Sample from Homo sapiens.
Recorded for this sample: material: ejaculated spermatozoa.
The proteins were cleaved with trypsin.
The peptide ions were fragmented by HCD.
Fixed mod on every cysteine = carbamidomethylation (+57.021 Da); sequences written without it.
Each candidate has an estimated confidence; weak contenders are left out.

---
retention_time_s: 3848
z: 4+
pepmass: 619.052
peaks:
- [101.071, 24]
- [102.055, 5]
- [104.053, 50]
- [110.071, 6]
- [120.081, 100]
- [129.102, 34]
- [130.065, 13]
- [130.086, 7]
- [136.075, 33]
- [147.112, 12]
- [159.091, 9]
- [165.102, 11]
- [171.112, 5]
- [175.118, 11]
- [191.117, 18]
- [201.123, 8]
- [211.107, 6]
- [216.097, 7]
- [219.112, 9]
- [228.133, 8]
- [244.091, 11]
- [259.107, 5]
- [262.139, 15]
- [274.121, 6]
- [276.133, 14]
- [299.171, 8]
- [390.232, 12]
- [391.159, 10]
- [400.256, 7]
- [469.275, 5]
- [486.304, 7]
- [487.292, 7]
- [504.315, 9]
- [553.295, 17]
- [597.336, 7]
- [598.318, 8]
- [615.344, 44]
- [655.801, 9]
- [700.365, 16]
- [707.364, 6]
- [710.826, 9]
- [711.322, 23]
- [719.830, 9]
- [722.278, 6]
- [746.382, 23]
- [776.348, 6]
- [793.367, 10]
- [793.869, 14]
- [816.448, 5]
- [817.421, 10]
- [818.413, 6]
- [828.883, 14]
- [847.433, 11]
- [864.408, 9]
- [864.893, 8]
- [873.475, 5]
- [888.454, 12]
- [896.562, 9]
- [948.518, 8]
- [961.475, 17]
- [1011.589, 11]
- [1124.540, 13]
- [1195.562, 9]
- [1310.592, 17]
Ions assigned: 147.112 -> y_1 +K; 262.139 -> y_2 +D; 390.232 -> y_3 +K; 553.295 -> y_4 +Y; 700.365 -> y_5 +F; 847.433 -> y_6 +F; 961.475 -> y_7 +N; 1124.540 -> y_8 +Y; 1195.562 -> y_9 +A; 1310.592 -> y_10 +D; 655.801 -> y_10 2+; 719.830 -> y_11 2+ +Q; 793.367 -> y_12 2+ +F; 828.883 -> y_13 2+ +A; 864.408 -> y_14 2+ +A; 400.256 -> b_4; 487.292 -> b_5 +S; 615.344 -> b_6 +Q; 746.382 -> b_7 +M; 817.421 -> b_8 +A; 888.454 -> b_9 +A; 129.102 -> y_1-H2O; 130.086 -> y_1-NH3; 710.826 -> y_11-H2O 2+; 711.322 -> y_11-NH3 2+; 469.275 -> b_5-H2O; 597.336 -> b_6-H2O; 598.318 -> b_6-NH3; 299.171 -> b_6-H2O 2+; 191.117 -> AF-CO internal; 201.123 -> LS internal; 216.097 -> SQ internal; 219.112 -> AF internal; 244.091 -> QD internal; 274.121 -> MAA internal; 276.133 -> FQ internal; 391.159 -> FQD internal; 101.071 -> immonium Q; 104.053 -> immonium M; 120.081 -> immonium F; 136.075 -> immonium Y; 793.869 -> y_12 2+ isotope
Top hit: KLSASQMAAFQDAYNFFYKDK
Confidence in the match: very high
Formula: C114H165N27O33S
Calculated mass: 2472.1784 Da
Intensity explained: 81%
Neutral mass: 2472.179 Da